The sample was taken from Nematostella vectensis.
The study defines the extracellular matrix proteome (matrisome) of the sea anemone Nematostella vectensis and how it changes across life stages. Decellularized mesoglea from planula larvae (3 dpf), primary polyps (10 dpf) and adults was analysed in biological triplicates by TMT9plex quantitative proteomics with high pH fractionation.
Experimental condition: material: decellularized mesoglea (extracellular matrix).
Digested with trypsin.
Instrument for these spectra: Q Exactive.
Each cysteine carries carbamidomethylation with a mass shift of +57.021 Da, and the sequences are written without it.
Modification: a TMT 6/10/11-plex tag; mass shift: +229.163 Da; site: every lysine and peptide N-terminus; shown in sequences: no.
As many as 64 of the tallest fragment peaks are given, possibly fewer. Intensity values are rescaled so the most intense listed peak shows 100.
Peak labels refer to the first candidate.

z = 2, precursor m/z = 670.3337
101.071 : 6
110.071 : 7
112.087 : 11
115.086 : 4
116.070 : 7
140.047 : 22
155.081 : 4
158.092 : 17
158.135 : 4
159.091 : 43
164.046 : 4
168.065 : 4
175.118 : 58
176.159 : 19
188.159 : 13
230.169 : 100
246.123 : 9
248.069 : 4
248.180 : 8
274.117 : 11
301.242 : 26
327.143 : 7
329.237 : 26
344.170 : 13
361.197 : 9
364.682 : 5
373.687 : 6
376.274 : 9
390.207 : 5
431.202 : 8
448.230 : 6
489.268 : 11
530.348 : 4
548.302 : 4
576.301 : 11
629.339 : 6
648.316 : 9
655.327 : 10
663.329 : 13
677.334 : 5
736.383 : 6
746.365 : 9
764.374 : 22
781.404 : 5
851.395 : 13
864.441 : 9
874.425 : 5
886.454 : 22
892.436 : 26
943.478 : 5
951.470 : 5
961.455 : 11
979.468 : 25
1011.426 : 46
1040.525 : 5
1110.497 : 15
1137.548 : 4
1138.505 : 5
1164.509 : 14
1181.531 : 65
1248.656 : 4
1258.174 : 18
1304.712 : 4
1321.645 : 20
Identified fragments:
- y1, 175.118
- y2, 361.197
- y3, 448.230
- y5, 677.334
- y7, 851.395
- y8, 1011.426
- b1, 329.237
- b2, 489.268
- b3, 576.301
- b4, 663.329
- b5, 764.374
- b6, 892.436
- b7, 979.468
- y1-NH3, 158.092
- y2-NH3, 344.170
- y3-NH3, 431.202
- b5-H2O, 746.365
- b6-H2O, 874.425
- b7-H2O, 961.455
- a1, 301.242
- a3, 548.302
- a5, 736.383
- a6, 864.441
- a7, 951.470
- internal-SW-CO, 246.123
- internal-CS, 248.069
- internal-SW, 274.117
- Q immonium, 101.071
- R-NH3 immonium, 112.087
- W immonium, 159.091
- whole tag, 230.169
Match: VCSSTQSWR
Certainty: 0.99
Close rivals: none found
Modifications: only the fixed ones
Intensity explained: 62%
Cleavages seen: 8 of 8
Taxon: Nematostella vectensis
Observed mass: 1338.653 Da
Order not shown by the fragments: none